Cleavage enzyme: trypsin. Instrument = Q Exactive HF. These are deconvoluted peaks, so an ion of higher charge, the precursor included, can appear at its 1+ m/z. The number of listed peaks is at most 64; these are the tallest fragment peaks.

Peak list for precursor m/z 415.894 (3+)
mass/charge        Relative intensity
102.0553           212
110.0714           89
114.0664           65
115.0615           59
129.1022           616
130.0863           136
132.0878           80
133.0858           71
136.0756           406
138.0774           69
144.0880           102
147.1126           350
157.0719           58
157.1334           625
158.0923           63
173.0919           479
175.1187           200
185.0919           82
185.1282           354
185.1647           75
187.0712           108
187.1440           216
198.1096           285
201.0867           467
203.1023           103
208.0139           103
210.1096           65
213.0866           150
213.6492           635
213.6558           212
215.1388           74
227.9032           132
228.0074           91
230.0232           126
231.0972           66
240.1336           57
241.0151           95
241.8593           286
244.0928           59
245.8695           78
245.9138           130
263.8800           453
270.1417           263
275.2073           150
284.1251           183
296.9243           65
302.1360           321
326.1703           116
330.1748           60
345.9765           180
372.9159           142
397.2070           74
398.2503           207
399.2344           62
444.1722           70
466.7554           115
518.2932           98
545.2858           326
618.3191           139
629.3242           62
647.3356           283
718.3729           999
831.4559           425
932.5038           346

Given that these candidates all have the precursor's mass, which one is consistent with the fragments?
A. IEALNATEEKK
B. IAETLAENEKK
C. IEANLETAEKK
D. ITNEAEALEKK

The answer is B, IAETLAENEKK.

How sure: 99%
Peak annotations:
y6: 718.37
a2: 157.13
y1-H2O: 129.10
y7: 831.46
b2: 185.13
y1: 147.11
y8: 932.50
internal AET: 302.14
y5: 647.34
imm(E): 102.06
internal AET-H2O: 284.13
y2: 275.21
y1-NH3: 130.09
y8++: 466.76
y4: 518.29
b4-H2O: 397.21
internal AENE: 444.17
y5-H2O: 629.32